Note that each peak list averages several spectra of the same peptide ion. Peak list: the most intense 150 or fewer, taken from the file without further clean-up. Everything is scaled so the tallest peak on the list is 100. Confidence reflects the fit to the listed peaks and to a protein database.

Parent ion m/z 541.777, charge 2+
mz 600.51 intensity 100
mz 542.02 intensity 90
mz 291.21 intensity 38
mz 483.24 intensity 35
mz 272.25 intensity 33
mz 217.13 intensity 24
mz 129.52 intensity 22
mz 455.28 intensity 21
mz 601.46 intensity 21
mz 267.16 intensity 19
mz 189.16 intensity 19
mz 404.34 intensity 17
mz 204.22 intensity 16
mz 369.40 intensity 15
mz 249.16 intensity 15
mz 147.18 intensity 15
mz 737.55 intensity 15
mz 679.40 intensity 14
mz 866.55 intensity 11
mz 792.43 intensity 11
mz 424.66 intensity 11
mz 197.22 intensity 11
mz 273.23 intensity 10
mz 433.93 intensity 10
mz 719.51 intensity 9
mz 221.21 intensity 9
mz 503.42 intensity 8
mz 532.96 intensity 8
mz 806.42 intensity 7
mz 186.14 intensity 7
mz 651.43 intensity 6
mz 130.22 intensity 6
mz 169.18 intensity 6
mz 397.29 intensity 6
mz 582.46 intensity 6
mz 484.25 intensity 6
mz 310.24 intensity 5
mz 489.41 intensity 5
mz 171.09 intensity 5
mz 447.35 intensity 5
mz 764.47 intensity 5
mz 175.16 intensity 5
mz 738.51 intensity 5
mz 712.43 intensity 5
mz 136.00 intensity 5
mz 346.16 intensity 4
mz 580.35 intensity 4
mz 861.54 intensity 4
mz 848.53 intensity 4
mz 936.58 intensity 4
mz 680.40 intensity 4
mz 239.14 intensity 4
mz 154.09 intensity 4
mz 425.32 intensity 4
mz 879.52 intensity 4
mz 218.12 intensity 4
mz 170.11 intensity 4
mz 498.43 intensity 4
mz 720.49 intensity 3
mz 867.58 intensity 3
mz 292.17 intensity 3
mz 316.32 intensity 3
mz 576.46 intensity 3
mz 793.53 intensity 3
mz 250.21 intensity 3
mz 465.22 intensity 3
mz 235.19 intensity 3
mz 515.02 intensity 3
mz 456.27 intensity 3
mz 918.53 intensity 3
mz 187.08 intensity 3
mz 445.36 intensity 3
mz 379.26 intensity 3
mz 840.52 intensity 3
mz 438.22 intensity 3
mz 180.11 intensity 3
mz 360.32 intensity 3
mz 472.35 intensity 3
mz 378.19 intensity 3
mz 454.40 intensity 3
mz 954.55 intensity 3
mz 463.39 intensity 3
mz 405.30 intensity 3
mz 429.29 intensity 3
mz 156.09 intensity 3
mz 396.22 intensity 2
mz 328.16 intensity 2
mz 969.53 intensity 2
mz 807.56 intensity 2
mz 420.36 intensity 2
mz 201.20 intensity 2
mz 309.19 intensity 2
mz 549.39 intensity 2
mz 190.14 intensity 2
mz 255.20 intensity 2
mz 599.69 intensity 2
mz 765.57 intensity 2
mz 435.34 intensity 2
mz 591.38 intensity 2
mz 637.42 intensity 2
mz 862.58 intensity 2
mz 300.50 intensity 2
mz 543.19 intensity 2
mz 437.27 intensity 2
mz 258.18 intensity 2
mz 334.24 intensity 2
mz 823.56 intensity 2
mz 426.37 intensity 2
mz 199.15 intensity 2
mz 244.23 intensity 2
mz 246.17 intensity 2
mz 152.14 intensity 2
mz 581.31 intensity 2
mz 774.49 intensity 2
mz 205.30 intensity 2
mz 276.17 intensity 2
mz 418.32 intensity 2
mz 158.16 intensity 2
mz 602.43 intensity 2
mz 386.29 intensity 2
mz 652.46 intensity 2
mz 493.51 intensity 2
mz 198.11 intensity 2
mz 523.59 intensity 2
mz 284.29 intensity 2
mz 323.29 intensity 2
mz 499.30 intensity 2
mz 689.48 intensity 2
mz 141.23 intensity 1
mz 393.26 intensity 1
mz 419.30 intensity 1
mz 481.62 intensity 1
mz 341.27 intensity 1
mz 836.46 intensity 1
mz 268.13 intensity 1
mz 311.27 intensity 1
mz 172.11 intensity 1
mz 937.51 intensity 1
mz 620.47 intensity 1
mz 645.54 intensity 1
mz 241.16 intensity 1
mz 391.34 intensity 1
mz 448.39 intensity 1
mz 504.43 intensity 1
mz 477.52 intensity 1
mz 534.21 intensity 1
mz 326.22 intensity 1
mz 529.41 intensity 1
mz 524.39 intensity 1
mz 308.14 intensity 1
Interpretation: SEEHPVISGK, probability 0.99
PTMs: none; Formula: C46H75N13O17; Calculated mass: 1081.5404 Da; Intensity explained: 49%; Cleavages seen: 8 of 9; Residues whose order the peaks leave open: S1-E2
Explained peaks: y6 = 600.51, y3 = 291.21, b4 = 483.24, b2 = 217.13, a4 = 455.28, y6 isotope = 601.46, a2 = 189.16, y4 = 404.34, y2 = 204.22, y7^2+ = 369.40, y1 = 147.18, y7 = 737.55, b6 = 679.40, y8 = 866.55, b7 = 792.43, y8^2+ = 433.93, y7-H2O = 719.51, y5 = 503.42, y6-H2O = 582.46, b4 isotope = 484.25, y7 isotope = 738.51, b3 = 346.16, b5 = 580.35, b8-H2O = 861.54, y8-H2O = 848.53, b9 = 936.58, b6 isotope = 680.40, b8 = 879.52, y8 isotope = 867.58, b7 isotope = 793.53, b4-H2O = 465.22, b9-H2O = 918.53, y4 isotope = 405.30, b3-H2O = 328.16, b8-H2O isotope = 862.58, b5 isotope = 581.31, b9 isotope = 937.51, y5 isotope = 504.43

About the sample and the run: The biological material was derived from Zea mays. Which fragmentation method? HCD. Fragments were measured at unit resolution, so match them within 0.5 m/z.